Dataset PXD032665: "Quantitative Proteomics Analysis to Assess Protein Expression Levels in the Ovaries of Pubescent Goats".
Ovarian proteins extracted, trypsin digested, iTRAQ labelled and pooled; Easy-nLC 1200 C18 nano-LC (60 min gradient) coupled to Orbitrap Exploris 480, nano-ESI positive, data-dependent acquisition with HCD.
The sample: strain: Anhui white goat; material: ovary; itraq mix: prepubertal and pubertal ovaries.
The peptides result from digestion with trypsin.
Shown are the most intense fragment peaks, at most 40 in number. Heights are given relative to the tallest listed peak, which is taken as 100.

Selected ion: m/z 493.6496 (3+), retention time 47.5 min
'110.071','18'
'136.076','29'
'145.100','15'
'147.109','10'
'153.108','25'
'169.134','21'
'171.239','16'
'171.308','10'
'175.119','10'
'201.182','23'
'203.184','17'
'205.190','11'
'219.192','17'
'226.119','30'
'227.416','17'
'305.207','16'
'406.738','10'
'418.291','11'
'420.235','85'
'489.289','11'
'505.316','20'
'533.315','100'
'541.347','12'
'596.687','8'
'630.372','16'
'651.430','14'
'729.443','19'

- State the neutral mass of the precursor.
  1477.927 Da; that is (m/z − 1.00728) times 3.

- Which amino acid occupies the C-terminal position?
  Leucine or isoleucine (L/I).

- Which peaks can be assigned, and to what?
  m/z 420.235: b1
m/z 505.316: a2
m/z 533.315: b2
m/z 630.372: b3
m/z 651.430: y3
m/z 729.443: b4

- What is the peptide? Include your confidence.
  (+304.21)-DLPVVSK(+304.21)L - confident

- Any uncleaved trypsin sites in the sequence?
  1; cleavage was missed after K7.

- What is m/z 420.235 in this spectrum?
  The peak at m/z 420.235 belongs to b1, i.e. the first residue (D), charge 1+.

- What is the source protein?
  Bifunctional epoxide hydrolase 2 (EPHX2, A0A452DU05), residues 548 to 555.